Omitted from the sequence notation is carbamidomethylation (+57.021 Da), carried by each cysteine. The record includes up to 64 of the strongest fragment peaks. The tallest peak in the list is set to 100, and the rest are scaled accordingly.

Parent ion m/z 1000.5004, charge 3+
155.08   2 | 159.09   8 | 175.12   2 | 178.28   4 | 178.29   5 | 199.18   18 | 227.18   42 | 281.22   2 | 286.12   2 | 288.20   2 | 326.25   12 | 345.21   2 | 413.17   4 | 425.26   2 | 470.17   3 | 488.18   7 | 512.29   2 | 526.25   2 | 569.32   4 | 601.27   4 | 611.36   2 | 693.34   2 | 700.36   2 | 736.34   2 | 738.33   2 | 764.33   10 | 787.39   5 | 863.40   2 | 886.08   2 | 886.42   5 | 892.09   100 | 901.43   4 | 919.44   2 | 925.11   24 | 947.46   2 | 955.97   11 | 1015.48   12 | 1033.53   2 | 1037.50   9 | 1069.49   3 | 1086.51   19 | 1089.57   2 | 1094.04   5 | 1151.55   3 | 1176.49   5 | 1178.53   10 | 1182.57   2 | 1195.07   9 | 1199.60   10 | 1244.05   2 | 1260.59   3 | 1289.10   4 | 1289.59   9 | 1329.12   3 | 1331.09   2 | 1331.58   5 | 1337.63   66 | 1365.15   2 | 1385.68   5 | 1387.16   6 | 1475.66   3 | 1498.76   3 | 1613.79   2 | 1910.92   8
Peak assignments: 175.12 y1 +R, 288.20 y2 +L, 425.26 y3 +H, 512.29 y4 +S, 569.32 y5 +G, 700.36 y6 +M, 787.39 y7 +S, 901.43 y8 +N, 1015.48 y9 +N, 1086.51 y10 +A, 1199.60 y11 +L, 1385.68 y12 +W, 693.34 y12^2, 1498.76 y13 +L, 1613.79 y14 +D, 1910.92 y17 +PAE, 955.97 y17^2, 1037.50 y18^2 +Y, 1094.04 y19^2 +I, 1151.55 y20^2 +D, 1195.07 y21^2 +S, 1260.59 y22^2 +M, 1289.10 y23^2 +G, 1337.63 y24^2 +P, 892.09 y24^3, 1387.16 y25^2 +V, 925.11 y25^3, 227.18 b2 +II, 326.25 b3 +V, 611.36 b6 +PGM, 1089.57 b10, 1069.49 y10-NH3, 1182.57 y11-NH3, 863.40 y15-NH3^2, 947.46 y17-NH3^2, 1329.12 y24-NH3^2, 199.18 a2, 155.08 int. PG, 286.12 int. PGM, 413.17 int. PAED, 488.18 int. PGMSD, 526.25 int. PAEDL, 601.27 int. PGMSDI, 159.09 imm(W)
Assignment: IIVPGMSDIYPAEDLWLANNSMGSHLR - confident
Modifications: none; Chemical formula: C133H207N35O40S2; Monoisotopic mass: 2998.4681 Da; Mass error: +3.8 ppm; Bonds covered: 23 of 26; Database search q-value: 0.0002; Taxon: Escherichia coli

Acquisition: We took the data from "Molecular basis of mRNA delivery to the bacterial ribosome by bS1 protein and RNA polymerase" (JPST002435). Species of origin: Escherichia coli. Recorded for this sample: fraction: peptide SEC fraction 7. Digestion of the proteins employed trypsin. These are HCD spectra acquired on Orbitrap Fusion Lumos.